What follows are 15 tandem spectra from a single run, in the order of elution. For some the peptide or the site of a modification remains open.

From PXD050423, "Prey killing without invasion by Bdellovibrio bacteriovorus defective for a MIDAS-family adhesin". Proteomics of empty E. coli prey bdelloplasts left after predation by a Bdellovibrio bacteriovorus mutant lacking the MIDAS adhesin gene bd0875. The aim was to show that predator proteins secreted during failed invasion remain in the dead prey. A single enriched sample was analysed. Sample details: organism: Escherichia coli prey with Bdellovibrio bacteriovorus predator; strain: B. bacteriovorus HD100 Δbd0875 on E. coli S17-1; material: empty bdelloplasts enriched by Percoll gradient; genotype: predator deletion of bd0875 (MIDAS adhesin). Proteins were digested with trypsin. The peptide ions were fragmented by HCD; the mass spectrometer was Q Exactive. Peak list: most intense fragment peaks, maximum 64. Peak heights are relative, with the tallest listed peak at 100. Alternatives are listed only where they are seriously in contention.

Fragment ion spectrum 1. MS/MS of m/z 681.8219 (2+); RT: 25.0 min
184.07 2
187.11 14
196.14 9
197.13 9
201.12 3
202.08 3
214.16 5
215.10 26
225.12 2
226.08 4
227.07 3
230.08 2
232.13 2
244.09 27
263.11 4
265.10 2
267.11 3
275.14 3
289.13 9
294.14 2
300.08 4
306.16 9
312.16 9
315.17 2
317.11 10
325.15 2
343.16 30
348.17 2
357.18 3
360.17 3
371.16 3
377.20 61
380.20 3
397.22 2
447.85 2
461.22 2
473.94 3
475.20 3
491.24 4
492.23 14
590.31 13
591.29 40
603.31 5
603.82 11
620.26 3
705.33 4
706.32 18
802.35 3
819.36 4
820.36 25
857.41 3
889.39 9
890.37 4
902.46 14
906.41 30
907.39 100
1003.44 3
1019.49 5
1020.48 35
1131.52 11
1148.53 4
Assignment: VDQLSNDVN[Deamidated]AMR
How sure: 0.99
Ion assignments:
int SN-H2O 184.07
a2 187.11
int LS 201.12
int SN 202.08
b2 215.10
int ND 230.08
int DQ 244.09
y2-NH3 289.13
y2 306.16
a3 315.17
int SND 317.11
b3-H2O 325.15
b3 343.16
int DQL 357.18
y3-NH3 360.17
y3 377.20
y4-NH3 475.20
y4 492.23
y5 591.29
y6 706.32
y7-H2O 802.35
y7 820.36
y8-H2O 889.39
y8-NH3 890.37
y8 907.39
y9-NH3 1003.44
y9 1020.48
y10-NH3 1131.52

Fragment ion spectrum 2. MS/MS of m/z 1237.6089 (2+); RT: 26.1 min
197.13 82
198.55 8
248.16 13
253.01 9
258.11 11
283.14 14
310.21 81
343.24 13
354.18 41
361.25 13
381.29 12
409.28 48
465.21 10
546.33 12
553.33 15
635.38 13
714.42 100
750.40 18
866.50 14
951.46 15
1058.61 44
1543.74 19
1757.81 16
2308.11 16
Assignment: DKPVIVVDGSGM[Oxidation]QC[Carbamidomethyl]QEPANALTK as its M+1 isotope
How sure: 0.90
Ion assignments:
y2 248.16
int PAN 283.14
int PVI 310.21
y3-H2O 343.24
int PANA 354.18
y3 361.25
int PVIV 409.28
y5 546.33
b5 553.33
b6-NH3 635.38
y7 714.42
b8 866.50
y17-CH4SO 1757.81

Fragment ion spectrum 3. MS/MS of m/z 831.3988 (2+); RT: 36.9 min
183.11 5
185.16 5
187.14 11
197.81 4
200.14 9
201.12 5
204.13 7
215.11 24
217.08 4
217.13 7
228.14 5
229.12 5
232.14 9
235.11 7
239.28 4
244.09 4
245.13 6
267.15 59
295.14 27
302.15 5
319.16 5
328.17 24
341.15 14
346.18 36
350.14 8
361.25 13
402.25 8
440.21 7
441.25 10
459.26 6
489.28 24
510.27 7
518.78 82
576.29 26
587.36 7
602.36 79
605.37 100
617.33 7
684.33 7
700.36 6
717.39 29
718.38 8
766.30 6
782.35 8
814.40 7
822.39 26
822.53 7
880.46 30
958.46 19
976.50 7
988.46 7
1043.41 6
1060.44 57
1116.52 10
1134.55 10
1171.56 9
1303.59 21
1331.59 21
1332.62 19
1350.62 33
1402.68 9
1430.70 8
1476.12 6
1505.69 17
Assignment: FFSEDRYDLSAVGR
How sure: 0.99
Ion assignments:
int LS-H2O 183.11
int LS 201.12
y2-NH3 215.11
int SE 217.08
int AVG 228.14
int DL 229.12
y2 232.14
int FS 235.11
a2 267.15
b2 295.14
y4 402.25
y5 489.28
y9-NH3 2+ 510.27
y9 2+ 518.78
y10 2+ 576.29
y6 602.36
y12 2+ 684.33
y7-NH3 700.36
y7 717.39
b6 782.35
precursor-H2O 2+ 822.39
y8 880.46
b8-NH3 1043.41
b8 1060.44
y10-NH3 1134.55
b11 1331.59
y12-NH3 1350.62

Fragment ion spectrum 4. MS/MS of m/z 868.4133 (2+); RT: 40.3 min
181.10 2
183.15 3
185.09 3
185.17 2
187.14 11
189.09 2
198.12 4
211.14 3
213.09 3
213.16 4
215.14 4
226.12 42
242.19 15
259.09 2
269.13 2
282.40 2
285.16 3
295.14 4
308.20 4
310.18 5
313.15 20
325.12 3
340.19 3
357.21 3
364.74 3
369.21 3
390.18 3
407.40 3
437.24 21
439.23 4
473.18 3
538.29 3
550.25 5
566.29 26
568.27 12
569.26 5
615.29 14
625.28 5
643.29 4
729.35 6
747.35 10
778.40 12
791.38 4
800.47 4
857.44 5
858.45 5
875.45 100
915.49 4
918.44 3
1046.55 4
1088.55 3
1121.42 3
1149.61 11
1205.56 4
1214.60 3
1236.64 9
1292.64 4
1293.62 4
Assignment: DTPQSC[Carbamidomethyl]GLPPIEEYK as its M+2 isotope
How sure: 0.99
Ion assignments:
a2 189.09
int PQS-H2O 295.14
int LPP 308.20
y2 310.18
int PQS 313.15
int PIE 340.19
int PPIE 437.24
y3 439.23
int PQSC[Carbamidomethyl] 473.18
y4-H2O 550.25
int PPIEE 566.29
y4 568.27
y6 778.40
y7-H2O 857.44
y7-H2O iso1 858.45
y7 875.45
y10 1205.56
y11 1292.64

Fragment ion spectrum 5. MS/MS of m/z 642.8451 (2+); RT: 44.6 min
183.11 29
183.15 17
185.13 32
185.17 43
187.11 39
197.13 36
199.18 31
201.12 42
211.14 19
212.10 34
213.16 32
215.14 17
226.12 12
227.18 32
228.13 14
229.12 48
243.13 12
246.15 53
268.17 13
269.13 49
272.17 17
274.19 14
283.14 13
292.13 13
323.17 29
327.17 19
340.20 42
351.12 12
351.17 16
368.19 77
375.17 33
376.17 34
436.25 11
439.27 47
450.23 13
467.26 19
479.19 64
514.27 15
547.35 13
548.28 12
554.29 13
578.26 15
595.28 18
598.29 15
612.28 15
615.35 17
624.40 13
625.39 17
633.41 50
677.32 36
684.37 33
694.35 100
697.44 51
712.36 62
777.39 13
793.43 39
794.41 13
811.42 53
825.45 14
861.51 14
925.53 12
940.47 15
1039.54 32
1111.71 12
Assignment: VPNGVSGTVIDVQ
How sure: 0.99
Ion assignments:
b2 197.13
y2-H2O 228.13
y2-NH3 229.12
y2 246.15
int PNG 269.13
a4 340.20
b4-NH3 351.17
b4 368.19
a5 439.27
b5-NH3 450.23
b5 467.26
b6 554.29
b8-H2O 694.35
b8 712.36
b9-H2O 793.43
b9-NH3 794.41
b9 811.42
b11 1039.54

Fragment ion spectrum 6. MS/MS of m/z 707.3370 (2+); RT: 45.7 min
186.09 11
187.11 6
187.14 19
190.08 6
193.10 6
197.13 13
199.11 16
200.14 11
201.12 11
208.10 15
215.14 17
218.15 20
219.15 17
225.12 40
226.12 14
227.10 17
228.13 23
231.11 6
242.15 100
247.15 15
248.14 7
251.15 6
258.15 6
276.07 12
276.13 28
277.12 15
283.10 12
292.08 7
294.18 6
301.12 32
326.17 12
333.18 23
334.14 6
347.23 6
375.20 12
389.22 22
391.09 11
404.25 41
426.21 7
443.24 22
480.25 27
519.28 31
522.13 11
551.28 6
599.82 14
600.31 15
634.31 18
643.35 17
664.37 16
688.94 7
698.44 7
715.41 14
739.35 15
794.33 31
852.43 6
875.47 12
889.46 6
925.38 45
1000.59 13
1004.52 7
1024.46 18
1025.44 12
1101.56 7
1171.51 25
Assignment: IQFVMC[Carbamidomethyl]DDGSLK as its M+1 isotope
How sure: 0.95
Ion assignments:
b2-NH3 225.12
b2 242.15
int GSL 258.15
y3 347.23
int QFV 375.20
b3 389.22
int C[Carbamidomethyl]DD 391.09
y4 404.25
y5 519.28
int MC[Carbamidomethyl]DD 522.13
y6 634.31
y7 794.33
y8 925.38
y9 1024.46
y10 1171.51

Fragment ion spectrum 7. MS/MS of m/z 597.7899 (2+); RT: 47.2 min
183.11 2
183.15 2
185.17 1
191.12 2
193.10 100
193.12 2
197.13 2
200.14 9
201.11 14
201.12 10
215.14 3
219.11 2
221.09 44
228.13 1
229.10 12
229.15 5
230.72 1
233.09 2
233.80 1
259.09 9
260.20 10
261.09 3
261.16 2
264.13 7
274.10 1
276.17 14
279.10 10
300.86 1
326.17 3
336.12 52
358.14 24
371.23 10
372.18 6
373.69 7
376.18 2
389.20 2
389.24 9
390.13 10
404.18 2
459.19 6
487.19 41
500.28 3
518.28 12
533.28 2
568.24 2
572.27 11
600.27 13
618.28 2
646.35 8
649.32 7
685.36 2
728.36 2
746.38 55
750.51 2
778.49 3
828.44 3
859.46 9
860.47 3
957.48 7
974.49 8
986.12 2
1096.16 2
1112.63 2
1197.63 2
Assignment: GYDLPMEELK
How sure: 0.99
Ion assignments:
a2 193.10
int PM-CO 201.11
b2 221.09
int PM 229.10
int ME-CO 233.09
int EE 259.09
y2 260.20
int ME 261.09
int YD 279.10
int DLP 326.17
b3 336.12
int PME 358.14
y3-H2O 371.23
int EEL 372.18
y6 2+ 373.69
y3 389.24
int MEE 390.13
int PMEE 487.19
y4-H2O 500.28
y4 518.28
int PMEEL 600.27
y5 649.32
y6-H2O 728.36
y6 746.38
y7 859.46
y8 974.49

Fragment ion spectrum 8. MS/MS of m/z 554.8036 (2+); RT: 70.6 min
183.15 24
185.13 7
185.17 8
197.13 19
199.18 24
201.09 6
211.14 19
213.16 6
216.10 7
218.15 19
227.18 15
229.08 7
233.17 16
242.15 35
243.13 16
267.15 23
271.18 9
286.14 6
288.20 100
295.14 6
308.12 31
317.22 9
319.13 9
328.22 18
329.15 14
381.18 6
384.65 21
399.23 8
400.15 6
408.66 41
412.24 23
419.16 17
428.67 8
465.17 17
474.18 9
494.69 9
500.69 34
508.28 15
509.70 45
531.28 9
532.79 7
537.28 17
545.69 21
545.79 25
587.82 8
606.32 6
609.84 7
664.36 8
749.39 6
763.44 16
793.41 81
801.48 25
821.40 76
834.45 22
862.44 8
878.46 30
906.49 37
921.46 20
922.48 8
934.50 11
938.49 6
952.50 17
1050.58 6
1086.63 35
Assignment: GIDTVLAELR with a sodium ion in place of a proton (+21.982 Da); the site is not settled
How sure: 0.35
Ion assignments:
y2-NH3 271.18
y2 288.20
b3 308.12
y3-H2O 399.23
precursor-H2O 2+ 545.79
a8 793.41
y7 801.48
b8 821.40
y8-NH3 921.46
y8 938.49

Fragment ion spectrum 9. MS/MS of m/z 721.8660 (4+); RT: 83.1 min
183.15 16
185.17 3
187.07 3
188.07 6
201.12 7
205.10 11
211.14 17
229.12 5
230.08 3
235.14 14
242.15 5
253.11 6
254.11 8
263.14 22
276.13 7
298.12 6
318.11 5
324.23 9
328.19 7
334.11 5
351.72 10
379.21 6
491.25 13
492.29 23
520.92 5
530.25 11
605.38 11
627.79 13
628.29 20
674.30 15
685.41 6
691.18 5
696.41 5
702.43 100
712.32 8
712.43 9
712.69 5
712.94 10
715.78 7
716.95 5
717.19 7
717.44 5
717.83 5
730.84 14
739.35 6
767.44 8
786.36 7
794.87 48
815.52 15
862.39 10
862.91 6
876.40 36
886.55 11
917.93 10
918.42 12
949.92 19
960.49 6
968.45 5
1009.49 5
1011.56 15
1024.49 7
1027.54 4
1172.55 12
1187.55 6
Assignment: GPLNNPADRDHC[Carbamidomethyl]IQYM[Oxidation]VAIPLLFGR as its M+1 isotope
How sure: 0.99
Ion assignments:
int PL-CO 183.15
int AD 187.07
int FG 205.10
int PL 211.14
int IQ 242.15
int IPL 324.23
y6 2+ 351.72
y3 379.21
y4 492.29
b14 3+ 530.25
y5 605.38
b12 2+ 674.30
y6-NH3 685.41
y6 702.43
b13 2+ 730.84
b14-NH3 2+ 786.36
b14 2+ 794.87
y7 815.52
b15 2+ 876.40
y8 886.55
b16 2+ 949.92
b11 1187.55

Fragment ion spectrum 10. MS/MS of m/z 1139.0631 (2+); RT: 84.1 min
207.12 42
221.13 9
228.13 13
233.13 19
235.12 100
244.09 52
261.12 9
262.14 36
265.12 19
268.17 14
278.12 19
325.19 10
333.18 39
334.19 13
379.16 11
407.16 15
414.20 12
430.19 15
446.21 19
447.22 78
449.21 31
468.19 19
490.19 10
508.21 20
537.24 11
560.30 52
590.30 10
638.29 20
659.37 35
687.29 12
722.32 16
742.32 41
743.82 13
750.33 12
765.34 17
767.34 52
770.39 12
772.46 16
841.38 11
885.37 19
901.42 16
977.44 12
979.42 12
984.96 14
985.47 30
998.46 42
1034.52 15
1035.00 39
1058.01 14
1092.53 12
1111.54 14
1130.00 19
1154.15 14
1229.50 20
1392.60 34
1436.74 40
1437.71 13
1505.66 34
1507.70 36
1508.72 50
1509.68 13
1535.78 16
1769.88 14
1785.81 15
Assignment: [Carbamyl]-AEYTPHVDTGDYIIVLNADK
How sure: 0.70
Ion assignments:
b2 244.09
y2 262.14
y3 333.18
int PHV 334.19
a3 379.16
b3 407.16
int LNAD 414.20
y4-NH3 430.19
y4 447.22
int PHVD 449.21
b4-H2O 490.19
b4 508.21
y5 560.30
y6 659.37
b6 742.32
y7 772.46
b7 841.38
b11 1229.50
y13 1436.74
b13 1505.66
y14 1535.78
y16 1769.88

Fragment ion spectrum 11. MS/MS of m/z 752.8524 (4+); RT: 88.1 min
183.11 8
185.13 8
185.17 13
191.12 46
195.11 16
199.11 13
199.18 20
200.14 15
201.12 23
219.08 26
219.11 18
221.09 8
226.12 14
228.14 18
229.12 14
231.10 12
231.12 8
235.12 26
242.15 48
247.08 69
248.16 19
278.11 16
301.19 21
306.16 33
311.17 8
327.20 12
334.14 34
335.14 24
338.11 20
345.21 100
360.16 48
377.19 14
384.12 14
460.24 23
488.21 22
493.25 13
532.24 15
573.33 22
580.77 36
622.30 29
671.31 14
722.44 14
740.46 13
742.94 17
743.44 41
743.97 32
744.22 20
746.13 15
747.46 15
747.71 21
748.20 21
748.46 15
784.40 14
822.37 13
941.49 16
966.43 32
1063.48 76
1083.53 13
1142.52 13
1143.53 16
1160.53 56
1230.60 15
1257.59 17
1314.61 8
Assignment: AFDLGITHFDLAN[Deamidated]NYGPPPGSAEENFGR as its M+1 isotope
How sure: 0.45
Lower-ranked matches: AFDLGITHFDLANN[Deamidated]YGPPPGSAEENFGR as its M+1 isotope (confidence 0.40)
Ion assignments for the leading candidate:
a2 191.12
b2 219.11
b3 334.14
int NYG 335.14
y4 493.25
y10 2+ 532.24
y11 2+ 580.77
y5 622.30
y7 822.37
y9 966.43
y10 1063.48
y11-H2O 1142.52
y11-H2O iso1 1143.53
y11 1160.53
b11 1230.60
y12 1257.59
y13 1314.61

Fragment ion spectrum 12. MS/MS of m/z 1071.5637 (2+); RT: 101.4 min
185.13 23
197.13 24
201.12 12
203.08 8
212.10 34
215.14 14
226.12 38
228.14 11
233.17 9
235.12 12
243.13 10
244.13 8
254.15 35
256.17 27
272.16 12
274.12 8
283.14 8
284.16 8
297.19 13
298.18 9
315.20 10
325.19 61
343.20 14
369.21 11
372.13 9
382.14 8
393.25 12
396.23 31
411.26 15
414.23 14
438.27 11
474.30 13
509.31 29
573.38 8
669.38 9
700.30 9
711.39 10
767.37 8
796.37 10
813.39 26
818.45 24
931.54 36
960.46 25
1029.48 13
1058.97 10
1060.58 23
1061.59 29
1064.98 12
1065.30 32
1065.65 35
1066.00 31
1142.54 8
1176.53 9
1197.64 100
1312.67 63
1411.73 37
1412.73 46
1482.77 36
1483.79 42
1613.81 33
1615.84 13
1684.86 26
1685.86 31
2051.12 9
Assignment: LGTALAMAVDHEINMVSLVR as its M+2 isotope
How sure: 0.90
Ion assignments:
int AL 185.13
int SL 201.12
int AM 203.08
int EI-CO 215.14
int IN 228.14
int EI 243.13
b3-H2O 254.15
int ALA 256.17
b3 272.16
int AMA 274.12
a4 315.20
b4-H2O 325.19
b4 343.20
int DHE 382.14
b5-H2O 438.27
y4 474.30
b6-H2O 509.31
y5 573.38
b8-H2O 711.39
y7 818.45
y8 931.54
y9 1060.58
y9 iso1 1061.59
y10 1197.64
y11 1312.67
y12 1411.73
y12 iso1 1412.73
y13 1482.77
y14 1613.81
y15 1684.86
y15 iso1 1685.86

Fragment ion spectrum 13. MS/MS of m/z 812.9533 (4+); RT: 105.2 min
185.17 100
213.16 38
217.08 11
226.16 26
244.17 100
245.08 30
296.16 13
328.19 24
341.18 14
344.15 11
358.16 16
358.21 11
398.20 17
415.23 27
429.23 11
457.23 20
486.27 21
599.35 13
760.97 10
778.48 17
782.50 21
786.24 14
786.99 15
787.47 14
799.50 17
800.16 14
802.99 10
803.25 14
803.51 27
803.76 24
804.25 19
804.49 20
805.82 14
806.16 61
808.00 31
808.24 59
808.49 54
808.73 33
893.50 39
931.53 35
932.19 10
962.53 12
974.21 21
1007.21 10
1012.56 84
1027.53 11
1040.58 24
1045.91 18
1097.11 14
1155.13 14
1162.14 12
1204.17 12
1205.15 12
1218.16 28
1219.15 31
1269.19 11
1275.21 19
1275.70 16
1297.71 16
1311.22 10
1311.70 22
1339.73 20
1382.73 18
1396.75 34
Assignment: IVDEIGLPRGVFNLVLGRGETVGQELAGNPK as its M+1 isotope
How sure: 0.90
Ion assignments:
a2 185.17
b2 213.16
y2-H2O 226.16
y2 244.17
b3 328.19
y3-NH3 341.18
int VDE 344.15
int DEI 358.16
y3 358.21
y4-NH3 398.20
y4 415.23
a4 429.23
b4 457.23
y5 486.27
y6 599.35
y26 3+ 893.50
y28 3+ 974.21
y10 1012.56
y25 2+ 1311.22
y26 2+ 1339.73

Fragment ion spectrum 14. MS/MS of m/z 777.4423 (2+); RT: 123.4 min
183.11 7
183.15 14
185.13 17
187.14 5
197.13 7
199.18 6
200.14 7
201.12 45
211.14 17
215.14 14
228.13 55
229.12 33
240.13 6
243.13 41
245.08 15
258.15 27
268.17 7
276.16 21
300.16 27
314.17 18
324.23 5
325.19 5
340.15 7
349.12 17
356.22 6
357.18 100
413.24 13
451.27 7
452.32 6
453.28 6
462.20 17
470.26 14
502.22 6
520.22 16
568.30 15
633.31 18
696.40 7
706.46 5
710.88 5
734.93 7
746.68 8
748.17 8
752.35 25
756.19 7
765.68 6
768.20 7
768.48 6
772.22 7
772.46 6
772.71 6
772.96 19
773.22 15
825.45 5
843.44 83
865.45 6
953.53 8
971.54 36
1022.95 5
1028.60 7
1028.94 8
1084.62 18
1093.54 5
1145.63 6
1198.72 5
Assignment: [Carbamyl]-ALELLKPLLEDEK
How sure: 0.85
Ion assignments:
int PL-CO 183.15
a2 200.14
int PL 211.14
int LE-CO 215.14
b2 228.13
int LE 243.13
int ED 245.08
y2-H2O 258.15
y2 276.16
b6 2+ 356.22
b3 357.18
int LLKP 452.32
b4 470.26
y4-H2O 502.22
y4 520.22
int PLLED 568.30
y5 633.31
y7 843.44
y8-H2O 953.53
y8 971.54
y9 1084.62

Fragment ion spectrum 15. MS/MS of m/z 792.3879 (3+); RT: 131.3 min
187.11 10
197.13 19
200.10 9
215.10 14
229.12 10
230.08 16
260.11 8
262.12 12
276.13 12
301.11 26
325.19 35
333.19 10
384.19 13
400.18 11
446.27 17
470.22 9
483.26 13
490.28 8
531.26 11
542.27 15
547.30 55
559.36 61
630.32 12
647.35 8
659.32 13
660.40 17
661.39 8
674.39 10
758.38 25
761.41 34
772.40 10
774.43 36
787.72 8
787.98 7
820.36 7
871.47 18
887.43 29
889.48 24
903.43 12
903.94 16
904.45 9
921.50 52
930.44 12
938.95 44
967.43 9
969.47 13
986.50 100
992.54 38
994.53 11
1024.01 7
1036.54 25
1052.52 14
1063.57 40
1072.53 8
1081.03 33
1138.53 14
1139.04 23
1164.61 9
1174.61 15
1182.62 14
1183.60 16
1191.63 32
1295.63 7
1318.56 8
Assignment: no confident match